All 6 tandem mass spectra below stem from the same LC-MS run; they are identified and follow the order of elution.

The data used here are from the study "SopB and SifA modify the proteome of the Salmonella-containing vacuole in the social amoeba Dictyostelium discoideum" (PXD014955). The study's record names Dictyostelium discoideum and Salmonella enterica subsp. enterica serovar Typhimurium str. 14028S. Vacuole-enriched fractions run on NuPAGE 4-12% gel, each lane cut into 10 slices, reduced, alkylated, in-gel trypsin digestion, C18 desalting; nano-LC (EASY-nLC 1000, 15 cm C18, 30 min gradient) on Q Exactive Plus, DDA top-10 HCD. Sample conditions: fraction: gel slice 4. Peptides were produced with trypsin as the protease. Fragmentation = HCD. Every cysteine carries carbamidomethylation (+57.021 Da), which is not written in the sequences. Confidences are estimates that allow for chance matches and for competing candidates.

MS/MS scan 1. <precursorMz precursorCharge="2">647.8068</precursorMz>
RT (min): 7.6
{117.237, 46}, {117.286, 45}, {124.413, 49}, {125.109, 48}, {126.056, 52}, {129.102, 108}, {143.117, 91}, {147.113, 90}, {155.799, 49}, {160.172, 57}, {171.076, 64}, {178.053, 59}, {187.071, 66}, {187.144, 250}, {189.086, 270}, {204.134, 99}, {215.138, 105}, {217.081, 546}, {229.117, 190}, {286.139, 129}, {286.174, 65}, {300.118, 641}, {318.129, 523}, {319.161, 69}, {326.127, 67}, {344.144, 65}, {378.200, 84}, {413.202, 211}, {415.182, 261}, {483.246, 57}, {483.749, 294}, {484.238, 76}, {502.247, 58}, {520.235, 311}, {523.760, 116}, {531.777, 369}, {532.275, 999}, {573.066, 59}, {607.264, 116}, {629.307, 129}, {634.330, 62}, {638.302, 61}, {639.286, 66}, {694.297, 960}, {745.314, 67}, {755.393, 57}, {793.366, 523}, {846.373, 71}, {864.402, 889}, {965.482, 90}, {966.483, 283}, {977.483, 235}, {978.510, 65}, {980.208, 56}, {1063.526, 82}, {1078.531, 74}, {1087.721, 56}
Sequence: SETIAVSSGSGDGK
Confidence: almost certain, 99%
Close rivals: none close
Peak labels: 147.113: y1 +K | 204.134: y2 +G | 319.161: y3 +D | 520.235: y6 +GSG | 607.264: y7 +S | 694.297: y8 +S | 793.366: y9 +V | 864.402: y10 +A | 977.483: y11 +I | 1078.531: y12 +T | 217.081: b2 +SE | 318.129: b3 +T | 502.247: b5 +IA | 129.102: y1-18 | 300.118: b3-18 | 413.202: b4-18 | 484.238: b5-18 | 189.086: a2 | 639.286: precursor-17^2+ | 187.144: internal TI-28 | 215.138: internal TI | 286.174: internal TIA

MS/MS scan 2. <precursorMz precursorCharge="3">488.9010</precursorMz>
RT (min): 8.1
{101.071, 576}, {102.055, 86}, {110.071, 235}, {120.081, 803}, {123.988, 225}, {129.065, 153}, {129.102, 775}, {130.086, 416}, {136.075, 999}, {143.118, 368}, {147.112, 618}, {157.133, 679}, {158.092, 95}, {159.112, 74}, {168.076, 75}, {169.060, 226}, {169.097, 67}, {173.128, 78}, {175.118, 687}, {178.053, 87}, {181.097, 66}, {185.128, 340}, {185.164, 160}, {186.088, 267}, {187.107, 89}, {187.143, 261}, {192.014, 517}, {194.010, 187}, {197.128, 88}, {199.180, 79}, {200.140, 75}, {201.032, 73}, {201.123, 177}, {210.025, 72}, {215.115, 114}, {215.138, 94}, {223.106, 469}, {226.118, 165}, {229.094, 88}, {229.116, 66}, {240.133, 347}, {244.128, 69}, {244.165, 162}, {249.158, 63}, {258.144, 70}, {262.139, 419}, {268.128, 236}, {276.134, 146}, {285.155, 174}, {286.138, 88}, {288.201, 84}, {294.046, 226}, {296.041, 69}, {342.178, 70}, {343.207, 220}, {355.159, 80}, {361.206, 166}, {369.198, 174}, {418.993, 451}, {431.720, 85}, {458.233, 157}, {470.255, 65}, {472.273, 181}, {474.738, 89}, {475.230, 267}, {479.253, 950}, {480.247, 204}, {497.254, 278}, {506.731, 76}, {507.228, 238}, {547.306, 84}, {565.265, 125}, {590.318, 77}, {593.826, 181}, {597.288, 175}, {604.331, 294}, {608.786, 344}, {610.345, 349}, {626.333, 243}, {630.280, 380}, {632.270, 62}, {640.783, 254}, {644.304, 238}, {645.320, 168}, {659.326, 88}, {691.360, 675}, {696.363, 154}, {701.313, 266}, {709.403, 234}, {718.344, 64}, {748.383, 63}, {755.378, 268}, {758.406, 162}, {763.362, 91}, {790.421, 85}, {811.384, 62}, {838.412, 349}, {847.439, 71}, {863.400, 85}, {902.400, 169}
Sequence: LASYQM(+15.99)EHNSLR
Confidence: almost certain, 99%
Close rivals: none close
Peak labels: 175.118: y1 +R | 288.201: y2 +L | 626.333: y5 +HNS | 755.378: y6 +E | 902.400: y7 +M(+15.99) | 640.783: y10^2+ +SYQ | 185.128: b2 +LA | 158.092: y1-17 | 838.412: y7-64 | 506.731: y8-18^2+ | 507.228: y8-17^2+ | 608.786: y10-64^2+ | 632.270: y10-17^2+ | 157.133: a2 | 244.165: a3 | 101.071: immonium Q | 102.055: immonium E | 110.071: immonium H | 136.075: immonium Y

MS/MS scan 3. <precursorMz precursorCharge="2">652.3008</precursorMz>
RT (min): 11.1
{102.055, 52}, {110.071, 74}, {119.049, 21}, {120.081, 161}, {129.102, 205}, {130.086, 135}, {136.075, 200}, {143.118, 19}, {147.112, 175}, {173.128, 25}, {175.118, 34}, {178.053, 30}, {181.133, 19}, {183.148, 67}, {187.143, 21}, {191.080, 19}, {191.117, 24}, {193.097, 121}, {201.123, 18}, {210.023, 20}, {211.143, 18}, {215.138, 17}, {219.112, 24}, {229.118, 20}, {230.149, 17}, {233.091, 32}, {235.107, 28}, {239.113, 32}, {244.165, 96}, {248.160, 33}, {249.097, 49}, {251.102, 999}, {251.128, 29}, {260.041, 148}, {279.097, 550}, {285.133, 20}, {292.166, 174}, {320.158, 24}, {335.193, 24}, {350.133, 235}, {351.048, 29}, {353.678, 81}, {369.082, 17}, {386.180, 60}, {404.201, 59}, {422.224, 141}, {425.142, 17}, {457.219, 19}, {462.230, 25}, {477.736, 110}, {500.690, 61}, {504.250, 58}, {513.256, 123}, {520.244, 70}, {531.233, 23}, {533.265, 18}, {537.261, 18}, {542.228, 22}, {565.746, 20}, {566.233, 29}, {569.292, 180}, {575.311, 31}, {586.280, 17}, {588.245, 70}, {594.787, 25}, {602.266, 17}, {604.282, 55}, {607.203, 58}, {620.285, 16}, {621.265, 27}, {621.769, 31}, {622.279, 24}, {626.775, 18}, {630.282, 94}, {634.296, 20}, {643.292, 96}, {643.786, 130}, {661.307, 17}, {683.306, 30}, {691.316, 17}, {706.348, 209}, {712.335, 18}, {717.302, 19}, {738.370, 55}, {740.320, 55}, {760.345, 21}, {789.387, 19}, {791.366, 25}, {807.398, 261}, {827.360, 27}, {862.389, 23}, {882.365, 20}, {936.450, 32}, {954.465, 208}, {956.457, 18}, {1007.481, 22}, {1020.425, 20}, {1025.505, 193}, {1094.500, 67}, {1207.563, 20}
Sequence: DYAFTHFSSTK
Confidence: almost certain, 99%
Close rivals: none close
Peak labels: 147.112: y1 +K | 248.160: y2 +T | 335.193: y3 +S | 422.224: y4 +S | 569.292: y5 +F | 706.348: y6 +H | 353.678: y6^2+ | 807.398: y7 +T | 404.201: y7^2+ | 954.465: y8 +F | 477.736: y8^2+ | 1025.505: y9 +A | 513.256: y9^2+ | 594.787: y10^2+ +Y | 279.097: b2 +DY | 350.133: b3 +A | 882.365: b7 | 129.102: y1-18 | 130.086: y1-17 | 230.149: y2-18 | 789.387: y7-18 | 936.450: y8-18 | 1007.481: y9-18 | 504.250: y9-18^2+ | 586.280: y10-17^2+ | 717.302: b6-18 | 251.102: a2 | 643.292: precursor-18^2+ | 643.786: precursor-17^2+ | 191.117: internal AF-28 | 219.112: internal AF | 235.107: internal YA | 239.113: internal TH | 285.133: internal HF | 320.158: internal AFT | 386.180: internal FTH | 457.219: internal AFTH | 110.071: immonium H | 120.081: immonium F | 136.075: immonium Y

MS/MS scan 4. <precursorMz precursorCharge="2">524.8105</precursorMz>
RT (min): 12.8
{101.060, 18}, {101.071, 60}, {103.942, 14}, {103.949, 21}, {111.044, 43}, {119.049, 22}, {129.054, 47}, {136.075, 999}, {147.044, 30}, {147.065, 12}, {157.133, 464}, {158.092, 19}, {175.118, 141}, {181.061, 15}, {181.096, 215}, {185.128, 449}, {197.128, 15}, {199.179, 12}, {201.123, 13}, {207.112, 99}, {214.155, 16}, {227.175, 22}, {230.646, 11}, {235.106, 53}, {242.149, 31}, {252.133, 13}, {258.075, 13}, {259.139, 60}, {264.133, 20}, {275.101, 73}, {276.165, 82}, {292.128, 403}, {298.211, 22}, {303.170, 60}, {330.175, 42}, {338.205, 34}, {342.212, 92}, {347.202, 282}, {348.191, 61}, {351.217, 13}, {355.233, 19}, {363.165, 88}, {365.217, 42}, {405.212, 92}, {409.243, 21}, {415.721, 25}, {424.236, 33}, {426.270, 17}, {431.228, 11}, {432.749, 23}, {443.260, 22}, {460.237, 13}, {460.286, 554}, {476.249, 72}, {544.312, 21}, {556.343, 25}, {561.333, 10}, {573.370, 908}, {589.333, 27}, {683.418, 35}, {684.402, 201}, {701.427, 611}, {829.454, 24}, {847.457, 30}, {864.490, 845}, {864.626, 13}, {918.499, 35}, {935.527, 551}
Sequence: IAYQLLATR
Confidence: almost certain, 99%
Close rivals: none close
Peak labels: 175.118: y1 +R | 276.165: y2 +T | 347.202: y3 +A | 460.286: y4 +L | 230.646: y4^2+ | 573.370: y5 +L | 701.427: y6 +Q | 351.217: y6^2+ | 864.490: y7 +Y | 432.749: y7^2+ | 935.527: y8 +A | 185.128: b2 +IA | 348.191: b3 +Y | 476.249: b4 +Q | 589.333: b5 +L | 158.092: y1-17 | 259.139: y2-17 | 443.260: y4-17 | 556.343: y5-17 | 683.418: y6-18 | 342.212: y6-18^2+ | 847.457: y7-17 | 424.236: y7-17^2+ | 918.499: y8-17 | 684.402: b6-18 | 157.133: a2 | 561.333: a5 | 199.179: internal LL-28 | 207.112: internal AY-28 | 214.155: internal QL-28 | 227.175: internal LL | 235.106: internal AY | 242.149: internal QL | 264.133: internal YQ-28 | 292.128: internal YQ | 298.211: internal LLA | 355.233: internal QLL | 363.165: internal AYQ | 405.212: internal YQL | 426.270: internal QLLA | 101.071: immonium Q | 136.075: immonium Y

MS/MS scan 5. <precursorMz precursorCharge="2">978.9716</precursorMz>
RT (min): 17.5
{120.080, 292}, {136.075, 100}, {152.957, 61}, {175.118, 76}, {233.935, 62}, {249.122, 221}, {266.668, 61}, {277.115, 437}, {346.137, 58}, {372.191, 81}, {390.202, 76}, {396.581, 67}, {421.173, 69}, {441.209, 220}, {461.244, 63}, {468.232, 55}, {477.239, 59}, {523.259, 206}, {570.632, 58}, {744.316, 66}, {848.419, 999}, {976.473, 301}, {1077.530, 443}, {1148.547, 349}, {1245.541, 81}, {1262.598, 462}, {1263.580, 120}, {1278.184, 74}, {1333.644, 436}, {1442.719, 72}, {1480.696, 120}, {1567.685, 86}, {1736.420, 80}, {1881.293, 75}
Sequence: EFLSFANATQPEVNAYR
Confidence: almost certain, 99%
Close rivals: none close
Peak labels: 175.118: y1 +R | 523.259: y4 +NAY | 848.419: y7 +PEV | 976.473: y8 +Q | 1077.530: y9 +T | 1148.547: y10 +A | 1262.598: y11 +N | 1333.644: y12 +A | 1480.696: y13 +F | 277.115: b2 +EF | 390.202: b3 +L | 477.239: b4 +S | 372.191: b3-18 | 249.122: a2 | 120.080: immonium F | 136.075: immonium Y

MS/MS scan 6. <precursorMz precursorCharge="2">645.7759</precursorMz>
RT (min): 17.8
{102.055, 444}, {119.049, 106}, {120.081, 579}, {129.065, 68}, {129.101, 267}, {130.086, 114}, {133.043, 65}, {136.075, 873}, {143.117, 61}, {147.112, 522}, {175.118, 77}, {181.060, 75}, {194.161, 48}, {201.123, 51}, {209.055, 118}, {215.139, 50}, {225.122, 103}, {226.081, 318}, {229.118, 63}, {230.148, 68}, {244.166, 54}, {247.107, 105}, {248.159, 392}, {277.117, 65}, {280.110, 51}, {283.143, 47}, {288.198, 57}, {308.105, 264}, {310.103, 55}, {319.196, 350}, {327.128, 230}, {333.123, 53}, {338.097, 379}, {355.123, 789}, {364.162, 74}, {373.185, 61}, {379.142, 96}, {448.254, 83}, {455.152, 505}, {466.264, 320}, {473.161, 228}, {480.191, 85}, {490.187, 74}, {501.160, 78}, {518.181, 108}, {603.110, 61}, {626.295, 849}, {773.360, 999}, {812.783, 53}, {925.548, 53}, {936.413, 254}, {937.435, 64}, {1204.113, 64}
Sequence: (-17.03)-QNEYFCFATK
Confidence: almost certain, 99%
Close rivals: none close
Peak labels: 147.112: y1 +K | 248.159: y2 +T | 319.196: y3 +A | 466.264: y4 +F | 626.295: y5 +C | 773.360: y6 +F | 226.081: b2 +(-17.03)-QN | 355.123: b3 +E | 518.181: b4 +Y | 129.101: y1-18 | 130.086: y1-17 | 230.148: y2-18 | 448.254: y4-18 | 209.055: b2-17 | 338.097: b3-17 | 501.160: b4-17 | 327.128: a3 | 490.187: a4 | 280.110: internal FC-28 | 308.105: internal FC | 379.142: internal CFA | 480.191: internal CFAT | 102.055: immonium E | 120.081: immonium F | 133.043: immonium C(cam) | 136.075: immonium Y